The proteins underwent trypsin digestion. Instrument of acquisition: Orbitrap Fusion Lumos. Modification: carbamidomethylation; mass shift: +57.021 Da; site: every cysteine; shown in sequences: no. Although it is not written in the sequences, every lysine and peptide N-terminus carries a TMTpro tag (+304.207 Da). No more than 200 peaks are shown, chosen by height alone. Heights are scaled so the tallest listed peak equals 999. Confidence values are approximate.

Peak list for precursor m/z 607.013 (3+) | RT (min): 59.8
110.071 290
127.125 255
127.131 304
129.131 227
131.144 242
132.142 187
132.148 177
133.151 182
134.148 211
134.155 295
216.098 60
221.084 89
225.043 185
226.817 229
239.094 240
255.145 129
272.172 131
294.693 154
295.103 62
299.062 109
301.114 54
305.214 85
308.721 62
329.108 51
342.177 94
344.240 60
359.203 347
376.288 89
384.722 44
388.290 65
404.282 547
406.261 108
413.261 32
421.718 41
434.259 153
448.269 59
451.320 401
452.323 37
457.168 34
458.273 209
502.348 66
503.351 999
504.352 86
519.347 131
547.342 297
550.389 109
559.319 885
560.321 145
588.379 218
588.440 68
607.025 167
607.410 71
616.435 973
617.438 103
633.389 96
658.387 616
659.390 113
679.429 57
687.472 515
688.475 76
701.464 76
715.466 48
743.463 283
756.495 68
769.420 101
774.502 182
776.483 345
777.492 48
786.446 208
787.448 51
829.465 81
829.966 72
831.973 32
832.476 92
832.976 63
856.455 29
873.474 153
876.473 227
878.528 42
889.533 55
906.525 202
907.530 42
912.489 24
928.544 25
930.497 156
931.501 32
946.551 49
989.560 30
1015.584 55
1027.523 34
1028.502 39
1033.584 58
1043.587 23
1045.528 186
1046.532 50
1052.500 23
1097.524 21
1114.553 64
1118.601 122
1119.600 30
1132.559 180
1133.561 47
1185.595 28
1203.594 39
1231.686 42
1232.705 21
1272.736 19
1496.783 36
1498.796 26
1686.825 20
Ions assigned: 503.351: b2; 616.435: b3; 559.319: y5; 658.387: y6; 404.282: b1; 687.472: b4; 359.203: y3; 127.131: reporter ion; 134.155: reporter ion; 127.125: reporter ion; 131.144: reporter ion; 129.131: reporter ion; 134.148: reporter ion; 458.273: y4; 786.446: y7; 132.142: reporter ion; 1045.528: y10; 774.502: b5; 133.151: reporter ion; 1132.559: y11; 132.148: reporter ion; 930.497: y9; 873.474: y8; 560.321: y5 13C; 272.172: y2; 255.145: y2-NH3; 659.390: y6 13C; 617.438: b3 13C; 769.420: y7-NH3; 342.177: y3-NH3; 376.288: a1; 504.352: b2 13C; 305.214: cleaved tag; 688.475: b4 13C; 756.495: b5-H2O; 588.440: a3; 1114.553: y11-H2O; 216.098: internal SQ; 1033.584: b8; 889.533: b6; 787.448: y7 13C; 1046.532: y10 13C; 946.551: b7; 1133.561: y11 13C; 384.722: y7-H2O++; 1028.502: y10-NH3; 1203.594: y12; 1027.523: y10-H2O; 931.501: y9 13C; 856.455: y8-NH3; 1185.595: y12-H2O; 928.544: b7-H2O; 912.489: y9-H2O
Top hit: VVLASN[Deamidated]GSQVTVSPR 0.99
Modified residues: deamidation on N6
Elemental formula: C72[13C]7H136N20[15N]2O26
Theoretical neutral mass: 1818.0172 Da
Backbone bonds with an ion: 13 of 14
Precursor neutral mass: 1818.017 Da